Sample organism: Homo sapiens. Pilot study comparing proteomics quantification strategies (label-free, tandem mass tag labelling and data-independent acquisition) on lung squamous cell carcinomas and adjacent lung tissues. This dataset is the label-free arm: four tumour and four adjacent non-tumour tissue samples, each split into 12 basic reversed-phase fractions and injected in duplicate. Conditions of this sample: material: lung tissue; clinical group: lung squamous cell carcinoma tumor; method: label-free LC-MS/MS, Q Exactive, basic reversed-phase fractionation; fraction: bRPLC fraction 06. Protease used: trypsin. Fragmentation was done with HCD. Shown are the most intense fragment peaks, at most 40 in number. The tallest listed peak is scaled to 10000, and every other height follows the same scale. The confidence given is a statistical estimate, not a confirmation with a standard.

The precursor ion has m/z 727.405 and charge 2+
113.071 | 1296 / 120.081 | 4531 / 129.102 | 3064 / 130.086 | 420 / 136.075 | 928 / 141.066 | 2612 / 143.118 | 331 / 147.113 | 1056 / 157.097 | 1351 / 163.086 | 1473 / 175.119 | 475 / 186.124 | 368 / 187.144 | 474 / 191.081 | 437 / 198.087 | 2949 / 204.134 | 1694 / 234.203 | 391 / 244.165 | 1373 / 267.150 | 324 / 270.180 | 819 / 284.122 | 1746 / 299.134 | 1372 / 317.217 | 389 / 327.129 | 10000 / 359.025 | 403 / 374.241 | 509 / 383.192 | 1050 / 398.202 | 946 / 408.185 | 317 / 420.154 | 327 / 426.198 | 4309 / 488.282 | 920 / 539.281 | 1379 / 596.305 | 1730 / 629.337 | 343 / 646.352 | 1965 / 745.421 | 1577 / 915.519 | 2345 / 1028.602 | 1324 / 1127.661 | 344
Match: [Carbamyl]-PGEVLGLVGTNGIGK (firm)
Formula: C63H108N18O21; Theoretical neutral mass: 1452.7936 Da; Bonds covered: 13 of 14; Protein match: ATP-binding cassette sub-family E member 1 (ABCE1, P61221); Protein positions: 102-116; Precursor neutral mass: 1452.795 Da
Fragment matches:
m/z 147.113: y1
m/z 204.134: y2
m/z 317.217: y3
m/z 374.241: y4
m/z 488.282: y5
m/z 646.352: y7
m/z 745.421: y8
m/z 915.519: y10
m/z 1028.602: y11
m/z 1127.661: y12
m/z 141.066: b1
m/z 198.087: b2
m/z 327.129: b3
m/z 426.198: b4
m/z 539.281: b5
m/z 596.305: b6
m/z 129.102: y1-H2O
m/z 130.086: y1-NH3
m/z 186.124: y2-H2O
m/z 408.185: b4-H2O
m/z 113.071: a1
m/z 299.134: a3
m/z 398.202: a4
m/z 157.097: internal-VG
m/z 270.180: internal-VLG